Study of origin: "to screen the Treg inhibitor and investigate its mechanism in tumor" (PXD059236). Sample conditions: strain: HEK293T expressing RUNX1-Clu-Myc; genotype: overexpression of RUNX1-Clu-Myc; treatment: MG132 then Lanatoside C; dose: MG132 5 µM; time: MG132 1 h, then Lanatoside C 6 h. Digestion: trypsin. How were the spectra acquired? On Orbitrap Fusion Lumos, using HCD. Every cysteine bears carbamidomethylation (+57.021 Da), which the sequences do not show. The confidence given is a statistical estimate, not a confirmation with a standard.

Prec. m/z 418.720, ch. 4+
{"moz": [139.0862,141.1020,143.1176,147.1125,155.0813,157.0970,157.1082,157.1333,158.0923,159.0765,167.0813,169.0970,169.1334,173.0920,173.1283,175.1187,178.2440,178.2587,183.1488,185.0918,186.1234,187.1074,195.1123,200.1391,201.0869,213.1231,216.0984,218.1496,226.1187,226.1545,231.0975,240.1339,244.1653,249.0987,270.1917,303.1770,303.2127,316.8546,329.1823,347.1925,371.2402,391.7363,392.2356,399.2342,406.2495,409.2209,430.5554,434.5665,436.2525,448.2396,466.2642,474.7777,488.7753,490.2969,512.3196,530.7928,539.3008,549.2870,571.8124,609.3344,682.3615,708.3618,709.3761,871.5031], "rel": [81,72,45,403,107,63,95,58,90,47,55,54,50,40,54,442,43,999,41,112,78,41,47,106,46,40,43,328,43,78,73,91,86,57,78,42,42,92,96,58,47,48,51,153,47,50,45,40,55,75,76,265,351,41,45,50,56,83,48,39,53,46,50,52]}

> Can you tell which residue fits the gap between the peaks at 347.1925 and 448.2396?
The interval measures 101.0471 and matches threonine (T), residue mass 101.0477.

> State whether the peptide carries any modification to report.
Yep: oxidation on M9.

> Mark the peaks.
147.1125  y1
200.1391  y2-18
218.1496  y2
270.1917  b2
329.1823  y3-18
347.1925  y3
371.2402  a3
391.7363  b6^2
399.2342  b3
448.2396  y4
488.7753  b8^2
512.3196  b4
549.2870  y5
609.3344  b5-17

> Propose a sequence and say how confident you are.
{"RLEINRGHM[Oxidation]TTEAK": 0.99}

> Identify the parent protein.
Cell division cycle 5-like protein (CDC5L, Q99459), residues 695 to 708.

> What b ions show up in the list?
b2, b3, b4, b6 and b8.

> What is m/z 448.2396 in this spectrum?
The annotation at m/z 448.2396 is y4, which stands for the last 4 residues (TEAK), charge 1+.

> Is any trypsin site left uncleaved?
2, after R1 and R6.